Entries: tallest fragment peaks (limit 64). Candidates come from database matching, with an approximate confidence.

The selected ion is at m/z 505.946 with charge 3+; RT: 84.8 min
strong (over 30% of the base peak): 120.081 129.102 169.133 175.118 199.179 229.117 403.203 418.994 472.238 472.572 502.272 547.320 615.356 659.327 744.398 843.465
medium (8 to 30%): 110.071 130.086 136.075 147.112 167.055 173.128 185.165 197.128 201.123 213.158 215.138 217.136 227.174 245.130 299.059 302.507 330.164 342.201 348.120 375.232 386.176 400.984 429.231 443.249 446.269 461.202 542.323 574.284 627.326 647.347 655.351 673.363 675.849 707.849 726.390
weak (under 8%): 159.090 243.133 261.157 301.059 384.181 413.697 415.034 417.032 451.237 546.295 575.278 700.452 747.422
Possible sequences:
* LMTDLVVELVNNR [0.99]
Modifications: none; Molecular formula: C65H114N18O21S
Assigned peaks:
502.272	y4
615.356	y5
744.398	y6
403.203	y3
843.465	y7
175.118	y1
461.202	b4
217.136	a2
673.363	b6
574.284	b5
330.164	int TDL
429.231	int TDLV
245.130	b2
342.201	int VEL
348.120	int MTD
386.176	y3-NH3
726.390	y6-H2O
655.351	b6-H2O
546.295	a5

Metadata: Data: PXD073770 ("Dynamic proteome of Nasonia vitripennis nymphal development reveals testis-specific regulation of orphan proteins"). Biological source: Nasonia vitripennis. Protein digestion was performed with trypsin. Instrument used: Q Exactive HF.